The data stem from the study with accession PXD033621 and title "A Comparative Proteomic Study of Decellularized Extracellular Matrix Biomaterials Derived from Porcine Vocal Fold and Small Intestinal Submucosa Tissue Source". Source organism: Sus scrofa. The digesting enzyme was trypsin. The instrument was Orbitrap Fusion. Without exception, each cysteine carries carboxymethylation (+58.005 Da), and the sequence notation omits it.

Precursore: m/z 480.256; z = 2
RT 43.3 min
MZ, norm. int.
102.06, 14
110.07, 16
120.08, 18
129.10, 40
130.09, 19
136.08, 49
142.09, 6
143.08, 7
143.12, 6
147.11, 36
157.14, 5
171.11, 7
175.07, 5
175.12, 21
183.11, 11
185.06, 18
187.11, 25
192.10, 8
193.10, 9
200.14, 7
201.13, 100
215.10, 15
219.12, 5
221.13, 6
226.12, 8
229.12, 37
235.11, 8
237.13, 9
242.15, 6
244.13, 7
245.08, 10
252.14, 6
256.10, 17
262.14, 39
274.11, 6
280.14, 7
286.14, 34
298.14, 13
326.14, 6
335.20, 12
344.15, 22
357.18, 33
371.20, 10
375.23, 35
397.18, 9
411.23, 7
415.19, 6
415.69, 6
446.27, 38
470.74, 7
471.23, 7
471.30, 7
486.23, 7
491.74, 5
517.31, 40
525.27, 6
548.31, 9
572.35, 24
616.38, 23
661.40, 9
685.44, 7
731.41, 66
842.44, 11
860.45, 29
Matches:
* VEDVAALDK (0.99)
Calculated mass: 958.4971 Da
Share of listed intensity explained: 65%
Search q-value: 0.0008
Neutral mass: 958.497 Da
Residues whose order the peaks leave open: none
What each peak is: y1+ (147.11), y2+ (262.14), y3+ (375.23), y4+ (446.27), y5+ (517.31), y6+ (616.38), y7+ (731.41), y8+ (860.45), b2+ (229.12), b3+ (344.15), y1-H2O+ (129.10), y1-NH3+ (130.09), y2-H2O+ (244.13), y8-H2O+ (842.44), b3-H2O+ (326.14), a2+ (201.13), internal AA (143.08), internal VA-CO (143.12), internal VA (171.11), internal DV-CO (187.11), internal DV (215.10), internal VAA (242.15), internal ED (245.08), internal DVA (286.14), internal DVAA (357.18), internal AALD (371.20), internal EDVA (415.19), imm. E (102.06)